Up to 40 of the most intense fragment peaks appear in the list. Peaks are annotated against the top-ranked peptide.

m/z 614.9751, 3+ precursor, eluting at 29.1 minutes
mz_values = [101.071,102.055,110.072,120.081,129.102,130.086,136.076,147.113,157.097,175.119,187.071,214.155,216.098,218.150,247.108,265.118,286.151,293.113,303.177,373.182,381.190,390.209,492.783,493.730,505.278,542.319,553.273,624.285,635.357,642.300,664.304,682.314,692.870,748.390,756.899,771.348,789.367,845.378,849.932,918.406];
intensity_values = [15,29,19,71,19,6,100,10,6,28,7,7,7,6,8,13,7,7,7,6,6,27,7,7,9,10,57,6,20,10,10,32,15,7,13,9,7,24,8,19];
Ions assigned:
* 175.119 = y(1)
* 492.783 = y(7)(2+)
* 542.319 = y(8)(2+)
* 635.357 = y(9)(2+)
* 692.870 = y(10)(2+)
* 756.899 = y(11)(2+)
* 849.932 = y(13)(2+)
* 748.390 = y(11)-NH3(2+)
* 101.071 = immonium Q
* 102.055 = immonium E
Suggested sequence: GSGEQDWVNRPK[Glutaryl]TVR
How sure: 0.80
Alternative assignments: anything else (prob. 0.20)

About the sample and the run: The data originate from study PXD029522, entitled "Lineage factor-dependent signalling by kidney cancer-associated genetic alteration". This one is from Homo sapiens. Protease used: trypsin. Spectra were acquired by HCD fragmentation; the instrument was Q Exactive.